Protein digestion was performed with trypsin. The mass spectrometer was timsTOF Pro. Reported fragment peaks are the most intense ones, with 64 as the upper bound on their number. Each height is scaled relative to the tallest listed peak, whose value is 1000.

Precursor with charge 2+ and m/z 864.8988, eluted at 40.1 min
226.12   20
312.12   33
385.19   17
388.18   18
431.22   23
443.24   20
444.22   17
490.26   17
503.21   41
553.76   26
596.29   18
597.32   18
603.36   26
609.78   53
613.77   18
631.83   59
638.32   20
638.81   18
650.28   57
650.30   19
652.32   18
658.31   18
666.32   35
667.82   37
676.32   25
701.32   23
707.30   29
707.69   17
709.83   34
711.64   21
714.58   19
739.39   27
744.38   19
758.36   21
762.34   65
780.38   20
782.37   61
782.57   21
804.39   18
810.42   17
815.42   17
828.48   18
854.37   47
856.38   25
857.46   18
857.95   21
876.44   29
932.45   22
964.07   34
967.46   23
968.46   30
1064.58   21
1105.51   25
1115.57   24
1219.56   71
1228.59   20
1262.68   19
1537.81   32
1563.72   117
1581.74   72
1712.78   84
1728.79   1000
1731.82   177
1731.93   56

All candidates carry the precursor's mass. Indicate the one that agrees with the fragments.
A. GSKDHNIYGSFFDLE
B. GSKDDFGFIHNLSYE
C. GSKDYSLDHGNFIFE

Choice B, GSKDDFGFIHNLSYE. In terms of matched b and y ions, the counts are 2 for A, 11 for B and 2 for C.

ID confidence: very high
Explained peaks: 762.34 = y6; 388.18 = b4; 503.21 = b5; 650.28 = b6; 707.30 = b7; 854.37 = b8; 967.46 = b9; 609.78 = b11 2+; 666.32 = b12 2+; 709.83 = b13 2+; 1581.74 = b14; 701.32 = b13-NH3 2+; 1563.72 = b14-H2O; 782.37 = b14-H2O 2+; 856.38 = prec-NH3 2+; 1728.79 = prec